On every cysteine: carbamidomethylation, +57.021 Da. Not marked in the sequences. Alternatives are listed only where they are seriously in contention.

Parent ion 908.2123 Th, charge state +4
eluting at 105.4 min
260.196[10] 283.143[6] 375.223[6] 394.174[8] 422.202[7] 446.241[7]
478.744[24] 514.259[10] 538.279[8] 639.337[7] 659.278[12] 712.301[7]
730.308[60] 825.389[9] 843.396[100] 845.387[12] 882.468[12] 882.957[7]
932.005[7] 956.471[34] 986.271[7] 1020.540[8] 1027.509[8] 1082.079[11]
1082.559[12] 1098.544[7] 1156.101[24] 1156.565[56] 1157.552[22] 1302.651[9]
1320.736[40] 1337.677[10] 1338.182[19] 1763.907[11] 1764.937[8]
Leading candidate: HTAAYDALIAEYFTAQ[Deamidated]VGEEKPEKLTLTYDLK
Estimated confidence: leaning, 75%
Competing matches: HTAAYDALIAEYFTAQVGEEKPEKLTLTYDLK at M+1, doubtful, 10%; something else, doubtful, 15%
The extra dalton could be deamidation or an isotope peak.
Species: Streptococcus mutans
Ion assignments for the leading candidate: y2 260.196, y3 375.223, y4 538.279, y5 639.337, y11 1320.736, y15 1763.907, y15++ 882.468, y16++ 932.005, y19++ 1082.559, y20++ 1156.101, y23++ 1337.677, b6 659.278, b7 730.308, b8 843.396, b8++ 422.202, b9 956.471, b9++ 478.744, b10 1027.509, b10++ 514.259, b11 1156.565, b7-H2O 712.301, b8-H2O 825.389, y23++ 13C 1338.182

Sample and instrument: Material from Streptococcus mutans serotype C was analysed. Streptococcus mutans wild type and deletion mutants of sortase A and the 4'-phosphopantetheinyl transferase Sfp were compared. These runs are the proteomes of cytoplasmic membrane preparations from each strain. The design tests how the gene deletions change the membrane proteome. The sample: material: cytoplasmic membrane; medium: Terleckyj defined medium; genotype: srtA deletion. The digesting enzyme was trypsin. Measurements were performed with Q Exactive HF as the instrument.